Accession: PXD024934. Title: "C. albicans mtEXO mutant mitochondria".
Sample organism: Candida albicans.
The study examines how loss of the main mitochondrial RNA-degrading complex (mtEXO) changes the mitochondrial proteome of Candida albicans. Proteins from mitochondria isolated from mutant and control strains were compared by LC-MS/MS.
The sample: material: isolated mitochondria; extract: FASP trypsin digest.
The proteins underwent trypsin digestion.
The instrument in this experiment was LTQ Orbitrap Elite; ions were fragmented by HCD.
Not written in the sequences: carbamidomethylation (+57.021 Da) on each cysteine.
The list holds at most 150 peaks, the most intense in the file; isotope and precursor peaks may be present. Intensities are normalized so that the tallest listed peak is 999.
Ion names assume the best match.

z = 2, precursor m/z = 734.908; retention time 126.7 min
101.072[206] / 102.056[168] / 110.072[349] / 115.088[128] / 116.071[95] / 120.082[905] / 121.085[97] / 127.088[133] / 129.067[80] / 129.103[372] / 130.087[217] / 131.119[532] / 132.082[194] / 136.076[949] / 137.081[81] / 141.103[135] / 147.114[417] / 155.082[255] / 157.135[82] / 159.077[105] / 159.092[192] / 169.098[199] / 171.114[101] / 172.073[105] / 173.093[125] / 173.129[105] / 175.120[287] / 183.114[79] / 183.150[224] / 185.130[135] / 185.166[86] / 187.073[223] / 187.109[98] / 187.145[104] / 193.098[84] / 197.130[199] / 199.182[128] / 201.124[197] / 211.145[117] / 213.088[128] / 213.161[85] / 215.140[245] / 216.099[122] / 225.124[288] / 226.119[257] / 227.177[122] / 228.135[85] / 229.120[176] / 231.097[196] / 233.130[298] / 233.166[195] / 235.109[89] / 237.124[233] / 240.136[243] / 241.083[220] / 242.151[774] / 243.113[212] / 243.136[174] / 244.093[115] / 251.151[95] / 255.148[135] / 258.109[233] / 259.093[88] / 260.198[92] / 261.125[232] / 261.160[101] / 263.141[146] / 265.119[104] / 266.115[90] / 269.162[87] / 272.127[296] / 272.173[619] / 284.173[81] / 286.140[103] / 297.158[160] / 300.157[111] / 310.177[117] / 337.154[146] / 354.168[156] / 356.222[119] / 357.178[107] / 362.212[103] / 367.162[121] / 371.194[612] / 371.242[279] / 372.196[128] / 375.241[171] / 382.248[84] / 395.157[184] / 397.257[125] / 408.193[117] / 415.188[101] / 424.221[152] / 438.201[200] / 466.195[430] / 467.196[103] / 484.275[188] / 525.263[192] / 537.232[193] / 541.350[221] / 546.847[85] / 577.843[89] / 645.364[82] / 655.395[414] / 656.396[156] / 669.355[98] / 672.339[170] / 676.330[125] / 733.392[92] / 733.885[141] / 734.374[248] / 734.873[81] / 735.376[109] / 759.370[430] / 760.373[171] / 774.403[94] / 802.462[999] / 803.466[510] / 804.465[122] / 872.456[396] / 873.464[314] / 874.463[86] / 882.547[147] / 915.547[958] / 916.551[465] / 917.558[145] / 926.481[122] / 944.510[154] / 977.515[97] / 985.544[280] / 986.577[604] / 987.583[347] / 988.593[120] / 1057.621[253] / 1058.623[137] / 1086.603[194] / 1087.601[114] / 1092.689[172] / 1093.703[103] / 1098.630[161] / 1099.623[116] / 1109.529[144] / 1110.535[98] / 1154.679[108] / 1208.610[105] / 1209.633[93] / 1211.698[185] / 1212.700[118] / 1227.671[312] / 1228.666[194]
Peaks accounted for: y1 = 147.114, y2 = 310.177, y3 = 424.221, y5 = 672.339, y6 = 759.370, y7 = 872.456, y8 = 985.544, y9 = 1098.630, y10 = 1227.671, b2 = 242.151, b3 = 371.194, b4 = 484.275, y1-H2O = 129.103, y1-NH3 = 130.087, y11-H2O 2+ = 669.355, b2-NH3 = 225.124, b3-NH3 = 354.168, int(ELL) = 356.222, imm. Q = 101.072, imm. E = 102.056, imm. F = 120.082, imm. Y = 136.076, imm. F M+1 = 121.085, imm. Y M+1 = 137.081, b3 M+1 = 372.196, y6 M+1 = 760.373, y7 M+1 = 873.464, y7 M+2 = 874.463, y10 M+1 = 1228.666
Candidate: IQELLLSFTNYK
Confidence: confident, 99%
Not ruled out: nothing close
Monoisotopic mass: 1467.7973 Da; Explained intensity: 28%; Bonds covered: 9 of 11; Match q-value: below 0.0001; Taxon: Candida albicans; Precursor neutral mass: 1467.801 Da; Stretches of unproven order: I1-Q2, F8-T9